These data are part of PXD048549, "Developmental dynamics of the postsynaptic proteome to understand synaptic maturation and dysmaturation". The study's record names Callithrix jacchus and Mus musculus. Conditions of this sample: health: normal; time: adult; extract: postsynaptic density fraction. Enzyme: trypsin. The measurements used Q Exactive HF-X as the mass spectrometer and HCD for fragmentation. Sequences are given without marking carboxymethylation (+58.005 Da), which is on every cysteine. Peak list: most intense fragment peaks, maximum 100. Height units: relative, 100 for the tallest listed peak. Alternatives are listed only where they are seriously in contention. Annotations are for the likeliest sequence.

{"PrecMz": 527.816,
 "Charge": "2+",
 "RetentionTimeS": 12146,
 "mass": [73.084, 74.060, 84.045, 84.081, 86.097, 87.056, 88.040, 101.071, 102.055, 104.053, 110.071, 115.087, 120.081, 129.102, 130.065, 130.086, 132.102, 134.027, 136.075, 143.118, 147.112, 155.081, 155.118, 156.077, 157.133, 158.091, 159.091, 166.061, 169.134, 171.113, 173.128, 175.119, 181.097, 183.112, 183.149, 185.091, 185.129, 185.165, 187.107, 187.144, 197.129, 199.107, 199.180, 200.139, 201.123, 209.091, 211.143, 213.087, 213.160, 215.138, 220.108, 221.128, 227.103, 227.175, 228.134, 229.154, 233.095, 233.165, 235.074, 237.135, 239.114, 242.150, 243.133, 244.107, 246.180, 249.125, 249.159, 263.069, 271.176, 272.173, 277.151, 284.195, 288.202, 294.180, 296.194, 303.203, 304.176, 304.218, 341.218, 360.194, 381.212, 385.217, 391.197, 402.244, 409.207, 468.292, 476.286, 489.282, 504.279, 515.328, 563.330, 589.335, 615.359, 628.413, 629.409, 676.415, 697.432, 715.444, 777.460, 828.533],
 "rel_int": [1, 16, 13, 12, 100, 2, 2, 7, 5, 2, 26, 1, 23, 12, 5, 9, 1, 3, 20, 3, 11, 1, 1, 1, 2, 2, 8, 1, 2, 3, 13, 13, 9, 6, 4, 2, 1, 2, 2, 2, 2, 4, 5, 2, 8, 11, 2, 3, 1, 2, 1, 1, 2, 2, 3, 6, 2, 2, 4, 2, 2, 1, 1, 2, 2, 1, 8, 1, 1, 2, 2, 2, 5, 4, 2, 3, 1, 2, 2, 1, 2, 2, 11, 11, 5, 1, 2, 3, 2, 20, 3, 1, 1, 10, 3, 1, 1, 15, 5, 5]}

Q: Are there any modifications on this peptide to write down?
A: No, none to report.

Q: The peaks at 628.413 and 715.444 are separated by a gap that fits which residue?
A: The match is serine (S): gap 87.031, residue mass 87.032.

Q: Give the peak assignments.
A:
84.05	immonium E-H2O
86.10	immonium L/I
87.06	immonium N
102.06	a1
158.09	y1-NH3
175.12	y1
199.11	a2
209.09	b2-H2O
227.10	b2
271.18	y2-NH3
288.20	y2
341.22	int LIN
385.22	y3-NH3
402.24	y3
409.21	b4-H2O
515.33	y4
628.41	y5
697.43	y6-H2O
715.44	y6
828.53	y7

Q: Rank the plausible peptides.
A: EPLSLINLR
Estimated confidence: secure
Other candidates: nothing close

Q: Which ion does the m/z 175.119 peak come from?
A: The peak at m/z 175.119 is y1: the last residue (R), charge 1+.

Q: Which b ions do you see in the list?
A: b2.